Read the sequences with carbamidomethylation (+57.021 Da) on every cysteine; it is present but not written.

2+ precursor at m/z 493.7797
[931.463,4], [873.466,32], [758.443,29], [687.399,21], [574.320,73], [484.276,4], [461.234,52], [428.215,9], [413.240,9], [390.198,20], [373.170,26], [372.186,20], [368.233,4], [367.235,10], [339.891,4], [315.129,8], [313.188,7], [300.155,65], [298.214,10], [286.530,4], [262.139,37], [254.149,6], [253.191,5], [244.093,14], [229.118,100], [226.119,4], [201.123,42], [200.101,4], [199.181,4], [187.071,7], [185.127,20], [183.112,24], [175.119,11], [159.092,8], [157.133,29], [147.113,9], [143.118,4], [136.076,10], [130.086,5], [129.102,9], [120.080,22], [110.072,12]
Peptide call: LDAILAQDK, 99%
Modifications: none | Calculated mass: 985.5444 Da | Matched intensity: 83% | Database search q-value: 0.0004 | From protein: S-adenosylmethionine synthase (metK, Q1LS34) | Species: Cupriavidus metallidurans | Observed mass: 985.545 Da | Peptide ends: one end was not made by the enzyme | Residues whose order the peaks leave open: none
Ion assignments: 129.102 -> y1-18; 130.086 -> y1-17; 147.113 -> y1; 157.133 -> int AI-28; 185.127 -> int AI; 187.071 -> int DA; 200.101 -> int AQ; 201.123 -> a2; 229.118 -> b2; 244.093 -> int QD; 262.139 -> y2; 298.214 -> int AIL; 300.155 -> b3; 313.188 -> int LAQ; 315.129 -> int AQD; 372.186 -> y3-18; 373.170 -> y3-17; 390.198 -> y3; 413.240 -> b4; 428.215 -> int LAQD; 461.234 -> y4; 574.320 -> y5; 687.399 -> y6; 758.443 -> y7; 873.466 -> y8

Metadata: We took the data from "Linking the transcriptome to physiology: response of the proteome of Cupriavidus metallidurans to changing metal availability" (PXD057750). The sample was prepared from Cupriavidus metallidurans CH34. Conditions of this sample: medium: Tris-buffered mineral salt medium with sodium gluconate. The protease here was trypsin. The spectra come from Orbitrap Exploris 480, and fragmentation was by HCD.